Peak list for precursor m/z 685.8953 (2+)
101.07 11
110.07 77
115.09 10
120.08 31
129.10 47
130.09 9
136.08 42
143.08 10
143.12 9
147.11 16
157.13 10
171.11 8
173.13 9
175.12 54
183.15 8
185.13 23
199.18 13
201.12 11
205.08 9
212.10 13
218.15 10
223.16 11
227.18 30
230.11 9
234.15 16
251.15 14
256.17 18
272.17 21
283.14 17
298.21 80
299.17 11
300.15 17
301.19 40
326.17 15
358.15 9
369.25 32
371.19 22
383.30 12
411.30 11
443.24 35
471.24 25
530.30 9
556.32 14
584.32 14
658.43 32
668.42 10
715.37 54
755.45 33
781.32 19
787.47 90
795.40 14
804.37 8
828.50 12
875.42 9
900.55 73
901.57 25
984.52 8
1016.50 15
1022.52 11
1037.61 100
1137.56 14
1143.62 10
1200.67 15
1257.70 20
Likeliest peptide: LGYHLESALLVR
Assignment confidence: 99%
Alternatives: nothing close
Share of listed intensity explained: 48%
Backbone bonds with an ion: 8 of 11
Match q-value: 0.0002
From protein: Ribonuclease 3 (rnc, A0ABY3YYC7)
Organism: Streptomyces rimosus
Precursor neutral mass: 1369.776 Da
Explained peaks: 175.12 = y1, 658.43 = y6, 787.47 = y7, 900.55 = y8, 1037.61 = y9, 1200.67 = y10, 1257.70 = y11, 171.11 = b2, 471.24 = b4, 584.32 = b5, 984.52 = b9, 143.12 = a2, 443.24 = a4, 556.32 = a5, 298.21 = internal-ALL, 358.15 = internal-GYH, 110.07 = imm. H, 136.08 = imm. Y

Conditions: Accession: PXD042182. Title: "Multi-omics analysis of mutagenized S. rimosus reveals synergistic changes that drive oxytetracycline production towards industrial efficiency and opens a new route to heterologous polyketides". The sample under study is from Streptomyces rimosus subsp. rimosus. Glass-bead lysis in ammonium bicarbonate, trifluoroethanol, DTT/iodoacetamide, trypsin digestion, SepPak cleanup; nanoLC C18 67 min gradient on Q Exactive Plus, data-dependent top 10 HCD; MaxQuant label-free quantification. Digested with trypsin. Note that fragments of known charge are reported as if singly charged.